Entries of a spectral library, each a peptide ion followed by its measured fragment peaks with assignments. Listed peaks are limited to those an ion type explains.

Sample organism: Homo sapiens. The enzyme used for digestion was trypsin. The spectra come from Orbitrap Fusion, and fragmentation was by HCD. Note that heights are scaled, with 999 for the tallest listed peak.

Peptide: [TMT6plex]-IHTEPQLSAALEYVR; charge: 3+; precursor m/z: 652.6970
• 102.0550 — 70 = imm E
• 110.0712 — 169 = imm H
• 136.0757 — 103 = imm Y
• 175.1189 — 230 = y1
• 198.1238 — 110 = int. PQ-CO
• 226.1186 — 383 = int. PQ
• 230.1702 — 218 = cleaved tag
• 240.6604 — 73 = b2 2+
• 282.1781 — 158 = b3-H2O 2+
• 291.1841 — 87 = b3 2+
• 315.2581 — 61 = a1
• 339.2017 — 64 = int. PQL
• 343.2540 — 159 = b1
• 346.7001 — 137 = b4-H2O 2+
• 355.7053 — 153 = b4 2+
• 395.2253 — 96 = b5-H2O 2+
• 404.2311 — 191 = b5 2+
• 437.2499 — 98 = y3
• 459.2554 — 80 = b6-H2O 2+
• 468.2611 — 445 = b6 2+
• 480.3127 — 258 = b2
• 524.8036 — 79 = b7 2+
• 559.3133 — 113 = b8-H2O 2+
• 566.2917 — 115 = y4
• 568.3161 — 48 = b8 2+
• 581.3619 — 147 = b3
• 615.3307 — 72 = y11-NH3 2+
• 623.8432 — 63 = y11 2+
• 679.3788 — 232 = y5
• 682.4086 — 165 = a4
• 692.3935 — 109 = b4-H2O
• 710.4037 — 948 = b4
• 750.4141 — 338 = y6
• 821.4519 — 376 = y7
• 908.4841 — 999 = y8
• 935.5162 — 86 = b6
• 1021.5672 — 575 = y9
• 1132.5992 — 111 = y10-NH3
• 1149.6249 — 141 = y10
• 1246.6782 — 197 = y11
Chance of being right: 99%

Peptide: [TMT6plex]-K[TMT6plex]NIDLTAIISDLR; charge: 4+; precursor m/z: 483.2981
• 157.1335 — 31 = int. AI-CO
• 158.0922 — 25 = y1-NH3
• 175.1190 — 105 = y1
• 185.1286 — 12 = int. AI
• 199.1805 — 50 = int. II-CO
• 201.1236 — 26 = int. IS
• 227.1753 — 18 = int. II
• 230.1709 — 15 = cleaved tag
• 271.1764 — 56 = y2-NH3
• 288.2028 — 798 = y2
• 302.1767 — 27 = y5 2+
• 316.1497 — 29 = int. ISD
• 351.2392 — 53 = b2 2+
• 386.2021 — 15 = y3-NH3
• 403.2298 — 79 = y3
• 407.7808 — 81 = b3 2+
• 465.2945 — 918 = b4 2+
• 473.2347 — 28 = y4-NH3
• 490.2620 — 546 = y4
• 521.8367 — 375 = b5 2+
• 563.3554 — 602 = b6-H2O 2+
• 572.3607 — 888 = b6 2+
• 598.8741 — 282 = b7-H2O 2+
• 603.3464 — 652 = y5
• 607.8793 — 999 = b7 2+
• 655.4155 — 16 = b8-H2O 2+
• 664.4218 — 136 = b8 2+
• 716.4305 — 166 = y6
• 787.4674 — 103 = y7
• 929.5850 — 26 = b4
• 1143.7145 — 15 = b6
• 1214.7501 — 27 = b7
Chance of being right: 99%

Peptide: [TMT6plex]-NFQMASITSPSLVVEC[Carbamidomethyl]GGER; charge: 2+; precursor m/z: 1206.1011
• 175.1188 — 336 = y1
• 230.1698 — 778 = cleaved tag
• 316.2177 — 121 = a1
• 344.2125 — 610 = b1
• 418.2056 — 125 = y4
• 463.2860 — 323 = a2
• 491.2818 — 534 = b2
• 561.2086 — 118 = y5-NH3
• 578.2343 — 418 = y5
• 591.3455 — 206 = a3
• 619.3392 — 999 = b3
• 707.2769 — 198 = y6
• 722.3837 — 193 = a4
• 750.3788 — 848 = b4
• 793.4210 — 178 = a5
• 806.3461 — 283 = y7
• 821.4170 — 710 = b5
• 890.4415 — 157 = b6-H2O
• 905.4136 — 186 = y8
• 908.4487 — 761 = b6
• 993.5381 — 147 = a7
• 1003.5231 — 291 = b7-H2O
• 1021.5348 — 536 = b7
• 1122.5804 — 451 = b8
• 1191.5964 — 198 = b9-H2O
• 1197.0906 — 305 = p-H2O 2+
• 1197.5889 — 724 = p-NH3 2+
• 1202.5793 — 754 = y11
• 1209.6139 — 364 = b9
• 1289.6079 — 492 = y12
• 1390.6616 — 968 = y13
• 1503.7373 — 316 = y14
• 1506.7911 — 92 = b12
• 1590.7755 — 751 = y15
• 1605.8496 — 120 = b13
• 1661.8099 — 545 = y16
• 1792.8551 — 531 = y17
• 1903.8961 — 110 = y18-NH3
• 1920.9025 — 200 = y18
Chance of being right: 99%

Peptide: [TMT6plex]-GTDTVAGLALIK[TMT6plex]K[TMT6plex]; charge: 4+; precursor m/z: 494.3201
• 143.1178 — 58 = int. VA-CO
• 171.1127 — 44 = int. VA
• 230.1701 — 125 = cleaved tag
• 242.1497 — 97 = int. AGL
• 313.1867 — 35 = int. AGLA
• 367.2701 — 219 = y2 2+
• 376.2754 — 209 = y1
• 423.8122 — 515 = y3 2+
• 480.3543 — 685 = y4 2+
• 503.2660 — 320 = b3
• 515.8729 — 999 = y5 2+
• 572.4153 — 202 = y6 2+
• 576.3212 — 35 = a4
• 586.3035 — 256 = b4-H2O
• 600.9260 — 721 = y7 2+
• 604.3139 — 944 = b4
• 636.4446 — 552 = y8 2+
• 675.3881 — 148 = a5
• 685.3715 — 35 = b5-H2O
• 703.3830 — 448 = b5
• 733.5353 — 46 = y2
• 774.4200 — 129 = b6
• 831.4413 — 639 = b7
• 846.6207 — 38 = y3
• 944.5250 — 30 = b8
• 1015.5638 — 36 = b9
Chance of being right: 99%